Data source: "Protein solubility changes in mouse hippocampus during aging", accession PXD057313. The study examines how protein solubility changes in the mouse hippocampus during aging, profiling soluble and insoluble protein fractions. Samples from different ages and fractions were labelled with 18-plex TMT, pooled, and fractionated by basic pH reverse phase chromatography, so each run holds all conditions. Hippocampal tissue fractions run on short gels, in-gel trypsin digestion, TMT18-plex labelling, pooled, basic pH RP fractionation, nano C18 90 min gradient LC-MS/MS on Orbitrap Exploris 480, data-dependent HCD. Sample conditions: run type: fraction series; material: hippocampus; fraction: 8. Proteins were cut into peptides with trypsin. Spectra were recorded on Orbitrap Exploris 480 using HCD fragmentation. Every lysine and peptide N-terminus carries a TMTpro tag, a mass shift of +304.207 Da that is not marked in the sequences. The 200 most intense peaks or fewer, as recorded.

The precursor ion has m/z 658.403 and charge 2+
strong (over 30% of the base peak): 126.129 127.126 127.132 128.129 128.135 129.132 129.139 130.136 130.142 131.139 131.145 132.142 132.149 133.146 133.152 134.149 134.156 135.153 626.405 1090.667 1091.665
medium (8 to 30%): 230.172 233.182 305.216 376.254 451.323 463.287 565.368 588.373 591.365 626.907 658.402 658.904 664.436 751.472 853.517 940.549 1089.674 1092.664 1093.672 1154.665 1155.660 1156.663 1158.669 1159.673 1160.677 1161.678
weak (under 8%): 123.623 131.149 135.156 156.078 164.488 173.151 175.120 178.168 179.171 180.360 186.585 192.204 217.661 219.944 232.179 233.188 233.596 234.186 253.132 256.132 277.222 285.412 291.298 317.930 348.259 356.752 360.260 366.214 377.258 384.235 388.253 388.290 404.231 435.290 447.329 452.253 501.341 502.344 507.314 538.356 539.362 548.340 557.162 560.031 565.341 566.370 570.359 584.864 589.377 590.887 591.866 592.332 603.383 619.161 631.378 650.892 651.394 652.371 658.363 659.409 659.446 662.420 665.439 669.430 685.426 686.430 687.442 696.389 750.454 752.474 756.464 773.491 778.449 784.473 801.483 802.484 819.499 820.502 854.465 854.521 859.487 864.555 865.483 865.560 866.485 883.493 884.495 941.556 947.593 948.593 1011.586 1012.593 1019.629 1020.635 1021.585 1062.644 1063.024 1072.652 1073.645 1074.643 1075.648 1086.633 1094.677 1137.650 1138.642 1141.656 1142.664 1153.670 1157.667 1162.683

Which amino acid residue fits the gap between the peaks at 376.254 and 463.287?
The step is 87.033; serine (S) has residue mass 87.032 and matches it.

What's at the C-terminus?
K = lysine.

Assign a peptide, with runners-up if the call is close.
ASPAFSK
Match probability: 0.99

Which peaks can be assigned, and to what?
126.129	tag reporter
127.126	tag reporter
127.132	tag reporter
128.129	tag reporter
128.135	tag reporter
129.132	tag reporter
129.139	tag reporter
130.136	tag reporter
130.142	tag reporter
131.139	tag reporter
131.145	tag reporter
131.149	tag reporter
132.142	tag reporter
132.149	tag reporter
133.146	tag reporter
133.152	tag reporter
134.149	tag reporter
134.156	tag reporter
135.153	tag reporter
135.156	tag reporter
305.216	intact tag
348.259	a_1
376.254	b_1
377.258	b_1 isotope
435.290	a_2
451.323	y_1
463.287	b_2
538.356	y_2
539.362	y_2 isotope
603.383	a_4
631.378	b_4
658.402	p(2+)
658.904	p(2+) isotope
659.409	p(2+) 2nd isotope
685.426	y_3
686.430	y_3 isotope
750.454	a_5
756.464	y_4
778.449	b_5
853.517	y_5
854.521	y_5 isotope
865.483	b_6
866.485	b_6 isotope
940.549	y_6
941.556	y_6 isotope

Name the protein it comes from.
Ubiquitin thioesterase OTU1 (Yod1, Q8CB27), residues 124 to 130.